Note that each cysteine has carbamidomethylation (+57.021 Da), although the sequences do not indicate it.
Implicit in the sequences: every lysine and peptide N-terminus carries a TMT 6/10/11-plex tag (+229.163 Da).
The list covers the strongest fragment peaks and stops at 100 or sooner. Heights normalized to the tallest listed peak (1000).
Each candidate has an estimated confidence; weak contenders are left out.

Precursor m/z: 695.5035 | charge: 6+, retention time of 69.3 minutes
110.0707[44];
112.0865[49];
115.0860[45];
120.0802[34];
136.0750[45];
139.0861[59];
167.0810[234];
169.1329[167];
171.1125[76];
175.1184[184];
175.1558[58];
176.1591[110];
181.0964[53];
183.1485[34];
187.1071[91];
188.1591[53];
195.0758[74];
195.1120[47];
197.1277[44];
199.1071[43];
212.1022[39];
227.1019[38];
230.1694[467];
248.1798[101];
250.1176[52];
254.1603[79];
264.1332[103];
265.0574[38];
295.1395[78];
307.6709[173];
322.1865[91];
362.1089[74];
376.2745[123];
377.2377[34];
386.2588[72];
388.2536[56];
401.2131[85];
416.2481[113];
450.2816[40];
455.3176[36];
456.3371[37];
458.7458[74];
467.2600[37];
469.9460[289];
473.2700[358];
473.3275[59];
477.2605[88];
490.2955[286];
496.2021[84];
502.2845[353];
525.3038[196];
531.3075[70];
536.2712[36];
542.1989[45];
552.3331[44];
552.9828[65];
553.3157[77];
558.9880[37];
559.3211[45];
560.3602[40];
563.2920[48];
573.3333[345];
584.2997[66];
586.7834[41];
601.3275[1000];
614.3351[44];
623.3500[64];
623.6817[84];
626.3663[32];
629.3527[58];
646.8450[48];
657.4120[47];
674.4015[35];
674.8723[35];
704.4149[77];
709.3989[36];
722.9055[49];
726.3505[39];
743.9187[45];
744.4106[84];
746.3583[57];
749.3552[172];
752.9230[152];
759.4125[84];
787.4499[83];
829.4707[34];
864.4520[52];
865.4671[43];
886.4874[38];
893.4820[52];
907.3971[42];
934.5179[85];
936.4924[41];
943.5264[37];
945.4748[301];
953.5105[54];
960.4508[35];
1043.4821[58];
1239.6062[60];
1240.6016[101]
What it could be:
- WGQPPS[Phospho]PT[Phospho]PVPRPPDADPNTPS[Phospho]PKPLEGRPER (prob. 0.60)
- WGQPPS[Phospho]PTPVPRPPDADPNT[Phospho]PS[Phospho]PKPLEGRPER (prob. 0.25)
- WGQPPSPT[Phospho]PVPRPPDADPNT[Phospho]PS[Phospho]PKPLEGRPER (prob. 0.05)
- none of these (prob. 0.10)
The doubt is over which residue is modified.
From protein: Chromodomain-helicase-DNA-binding protein 4 (CHD4, Q14839)
Precursor neutral mass: 4166.977 Da
Assignments for the leading candidate: b3 at 601.33, intact tag at 230.17, b2 at 473.27, a3 at 573.33, y10^3 at 469.95, y1 at 175.12, y5^2 at 307.67, b1 at 416.25, y8^2 at 477.26, y3 at 401.21, int PPDAD at 496.20, y12-H3PO4^2 at 787.45, y10^2 at 704.41, int PPS[Phospho] at 362.11, b3-NH3 at 584.30, a1 at 388.25, y8 at 953.51, b6-H3PO4 at 864.45, imm(R-NH3) at 112.09, int PRPPD at 563.29, y5 at 614.34, y8-NH3 at 936.49, int PVPR at 450.28, y6-NH3 at 726.35, y15-H3PO4^2 at 943.53

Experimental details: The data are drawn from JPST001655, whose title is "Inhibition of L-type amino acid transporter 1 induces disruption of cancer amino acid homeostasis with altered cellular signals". The material is from Homo sapiens. Phosphoproteomics of three human biliary tract cancer cell lines treated briefly with the LAT1 inhibitor JPH203 versus untreated controls. Cells were treated for 15 or 30 minutes to find immediate phosphorylation signaling changes. The sample: material: biliary tract cancer cells; strain: KKU-213; time: 30 min; extract: Fe(III)-IMAC phosphopeptide enrichment. Proteins were proteolysed with trypsin. The instrument was Q Exactive.